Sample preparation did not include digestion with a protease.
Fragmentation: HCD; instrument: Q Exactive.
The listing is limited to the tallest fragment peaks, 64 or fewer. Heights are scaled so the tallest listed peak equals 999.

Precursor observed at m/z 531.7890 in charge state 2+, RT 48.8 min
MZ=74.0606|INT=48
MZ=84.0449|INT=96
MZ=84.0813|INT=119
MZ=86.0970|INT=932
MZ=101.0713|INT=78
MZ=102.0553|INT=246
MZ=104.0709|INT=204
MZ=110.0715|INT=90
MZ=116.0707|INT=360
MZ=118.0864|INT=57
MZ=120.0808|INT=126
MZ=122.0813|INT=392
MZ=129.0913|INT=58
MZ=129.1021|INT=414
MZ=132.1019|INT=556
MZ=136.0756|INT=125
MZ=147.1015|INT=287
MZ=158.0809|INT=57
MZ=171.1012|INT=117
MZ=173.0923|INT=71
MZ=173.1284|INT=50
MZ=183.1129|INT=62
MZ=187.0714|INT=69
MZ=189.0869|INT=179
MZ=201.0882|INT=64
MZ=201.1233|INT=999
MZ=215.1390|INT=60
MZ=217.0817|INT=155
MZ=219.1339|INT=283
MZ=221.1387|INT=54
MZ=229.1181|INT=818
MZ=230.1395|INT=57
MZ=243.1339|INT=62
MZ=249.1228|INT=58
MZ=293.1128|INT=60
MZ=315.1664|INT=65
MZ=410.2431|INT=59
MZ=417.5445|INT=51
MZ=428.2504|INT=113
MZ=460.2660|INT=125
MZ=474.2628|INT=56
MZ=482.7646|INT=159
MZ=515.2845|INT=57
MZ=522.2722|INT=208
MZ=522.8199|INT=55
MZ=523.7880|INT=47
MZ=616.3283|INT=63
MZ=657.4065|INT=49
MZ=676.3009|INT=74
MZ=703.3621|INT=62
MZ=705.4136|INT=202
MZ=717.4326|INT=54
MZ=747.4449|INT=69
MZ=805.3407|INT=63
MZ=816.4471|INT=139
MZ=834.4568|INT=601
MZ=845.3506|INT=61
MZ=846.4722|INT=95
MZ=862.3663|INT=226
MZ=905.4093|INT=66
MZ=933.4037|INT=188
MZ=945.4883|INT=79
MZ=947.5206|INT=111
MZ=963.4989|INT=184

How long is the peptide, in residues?
It contains 10 residues.

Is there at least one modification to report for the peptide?
No, there is none to report.

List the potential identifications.
VEEGKISTSL, 99%

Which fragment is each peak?
74.0606 imm(T), 84.0449 imm(E-H2O), 84.0813 imm(K-NH3), 86.0970 imm(L/I), 102.0553 imm(E), 132.1019 y1, 187.0714 internal EG, 189.0869 internal ST, 201.1233 a2, 219.1339 y2, 229.1181 b2, 315.1664 internal EGK, 428.2504 internal EGKI, 705.4136 y7, 816.4471 y8-H2O, 834.4568 y8, 945.4883 y9-H2O, 963.4989 y9

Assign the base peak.
For m/z 201.1233, the assignment is a2: the first 2 residues (VE), charge 1+, minus CO.

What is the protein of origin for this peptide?
Exportin-1 (XPO1, O14980), residues 953 to 962.